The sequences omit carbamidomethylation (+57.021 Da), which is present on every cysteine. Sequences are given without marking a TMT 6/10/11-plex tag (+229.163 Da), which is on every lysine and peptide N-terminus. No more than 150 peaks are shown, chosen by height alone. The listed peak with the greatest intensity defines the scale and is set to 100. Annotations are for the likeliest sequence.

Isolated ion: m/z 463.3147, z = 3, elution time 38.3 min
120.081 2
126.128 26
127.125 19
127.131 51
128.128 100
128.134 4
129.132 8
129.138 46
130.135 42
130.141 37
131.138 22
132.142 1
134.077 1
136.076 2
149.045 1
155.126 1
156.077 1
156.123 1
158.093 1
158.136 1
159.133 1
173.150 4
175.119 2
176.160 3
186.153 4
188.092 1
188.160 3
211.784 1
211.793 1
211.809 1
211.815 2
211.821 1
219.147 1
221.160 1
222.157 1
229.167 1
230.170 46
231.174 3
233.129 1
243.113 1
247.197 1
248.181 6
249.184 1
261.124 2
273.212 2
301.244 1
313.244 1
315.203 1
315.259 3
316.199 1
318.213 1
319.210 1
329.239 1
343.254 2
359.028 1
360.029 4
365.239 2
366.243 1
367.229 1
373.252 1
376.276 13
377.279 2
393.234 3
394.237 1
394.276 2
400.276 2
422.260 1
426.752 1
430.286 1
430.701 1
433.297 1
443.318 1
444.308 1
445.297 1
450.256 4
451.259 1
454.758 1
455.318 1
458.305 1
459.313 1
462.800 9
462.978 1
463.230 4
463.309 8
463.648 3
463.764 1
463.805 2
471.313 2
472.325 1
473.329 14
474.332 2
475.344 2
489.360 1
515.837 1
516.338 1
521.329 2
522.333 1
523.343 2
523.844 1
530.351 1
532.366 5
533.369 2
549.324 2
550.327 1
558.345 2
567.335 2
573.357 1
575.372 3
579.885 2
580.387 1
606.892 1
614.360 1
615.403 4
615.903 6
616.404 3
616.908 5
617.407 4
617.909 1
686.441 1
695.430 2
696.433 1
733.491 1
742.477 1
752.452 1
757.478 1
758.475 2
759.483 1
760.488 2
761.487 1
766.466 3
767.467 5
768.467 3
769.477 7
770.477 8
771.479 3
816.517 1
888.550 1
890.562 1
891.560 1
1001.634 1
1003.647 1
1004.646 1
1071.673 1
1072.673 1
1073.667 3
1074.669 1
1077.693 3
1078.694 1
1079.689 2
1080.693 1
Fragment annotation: [(126.128, "reporter"), (127.125, "reporter"), (127.131, "reporter"), (128.128, "reporter"), (128.134, "reporter"), (129.132, "reporter"), (129.138, "reporter"), (130.135, "reporter"), (130.141, "reporter"), (131.138, "reporter"), (132.142, "reporter 13C"), (230.170, "intact tag"), (231.174, "intact tag 13C"), (315.259, "a1"), (343.254, "b1"), (376.276, "y1"), (377.279, "y1 13C"), (400.276, "b2"), (443.318, "a3"), (455.318, "y2-H2O"), (458.305, "b5 2+"), (471.313, "b3"), (473.329, "y2"), (474.332, "y2 13C"), (523.343, "y6 2+"), (523.844, "y6 2+ 13C"), (530.351, "a4"), (558.345, "b4")]
Match: LGASKPK, probability 0.99
PTMs: only the fixed ones
Formula: C55[13C]12H117N12[15N]3O15
Calculated mass: 1386.9167 Da
Precursor error: +4.0 ppm
Matched intensity: 67%
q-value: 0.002
Source protein: PEST proteolytic signal-containing nuclear protein (Pcnp, Q6P8I4)
Protein's organism: Mus musculus
Neutral mass: 1386.922 Da

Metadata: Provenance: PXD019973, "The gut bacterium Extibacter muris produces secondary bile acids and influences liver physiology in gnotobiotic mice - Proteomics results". Species: Mus musculus. Conditions of this sample: material: liver. The enzyme used for digestion was trypsin. Mass spectrometer used: Q Exactive HF.